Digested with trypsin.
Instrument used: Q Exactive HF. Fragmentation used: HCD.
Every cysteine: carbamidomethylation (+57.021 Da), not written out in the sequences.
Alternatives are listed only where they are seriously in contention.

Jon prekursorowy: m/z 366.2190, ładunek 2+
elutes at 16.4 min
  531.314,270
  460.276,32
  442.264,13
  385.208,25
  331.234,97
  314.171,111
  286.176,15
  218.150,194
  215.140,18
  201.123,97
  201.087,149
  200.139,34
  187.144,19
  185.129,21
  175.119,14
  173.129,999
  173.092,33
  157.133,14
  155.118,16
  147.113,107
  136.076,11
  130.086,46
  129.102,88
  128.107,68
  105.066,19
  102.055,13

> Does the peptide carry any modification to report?
The answer is no.

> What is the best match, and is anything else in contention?
SIAEIAK
Confidence: very high

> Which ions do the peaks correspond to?
173.129 a2, 531.314 y5, 218.150 y2, 201.087 internal AE, 314.171 internal IAE, 147.113 y1, 331.234 y3, 201.123 b2, 129.102 y1-H2O, 130.086 y1-NH3, 200.139 y2-H2O, 173.092 internal AE-CO, 460.276 y4, 385.208 internal AEIA, 185.129 internal IA, 157.133 internal IA-CO, 442.264 y4-H2O, 102.055 immonium E

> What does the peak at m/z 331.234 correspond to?
mz=331.234; ion=y3; description=the last 3 residues (IAK), charge 1+